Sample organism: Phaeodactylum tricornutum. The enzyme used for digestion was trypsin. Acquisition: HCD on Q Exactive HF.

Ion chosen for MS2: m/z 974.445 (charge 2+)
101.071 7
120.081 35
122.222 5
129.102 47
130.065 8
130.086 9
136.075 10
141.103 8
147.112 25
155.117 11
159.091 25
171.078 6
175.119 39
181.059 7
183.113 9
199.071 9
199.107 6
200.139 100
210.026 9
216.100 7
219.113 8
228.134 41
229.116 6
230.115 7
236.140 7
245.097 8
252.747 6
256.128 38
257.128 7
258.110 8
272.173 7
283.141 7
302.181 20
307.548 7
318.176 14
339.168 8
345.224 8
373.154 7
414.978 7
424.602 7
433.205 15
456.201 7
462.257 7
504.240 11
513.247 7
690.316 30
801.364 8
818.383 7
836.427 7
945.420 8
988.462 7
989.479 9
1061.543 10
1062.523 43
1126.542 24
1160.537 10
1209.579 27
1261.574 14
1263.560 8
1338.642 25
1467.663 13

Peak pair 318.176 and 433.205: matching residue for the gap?
The spacing of 115.029 matches aspartate (D), whose residue mass is 115.027.

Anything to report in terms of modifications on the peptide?
No, none.

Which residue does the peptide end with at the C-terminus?
Lysine, symbol K.

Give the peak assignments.
147.11 [y1 +K], 318.18 [y3 +GN], 433.21 [y4 +D], 504.24 [y5 +A], 690.32 [y6 +W], 818.38 [y7 +Q], 1160.54 [y11], 1261.57 [y12 +T], 228.13 [b2 +NI], 129.10 [y1-18], 130.09 [y1-17], 801.36 [y7-17], 339.17 [b3-18], 200.14 [a2], 101.07 [immonium Q], 159.09 [immonium W]

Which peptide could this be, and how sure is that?
1) NIEGSWTGDGIQWADGNK, probability 99%

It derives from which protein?
Uncharacterized protein (PTTT1_LOCUS3212, A0A8J9RYI9), residues 124 to 141.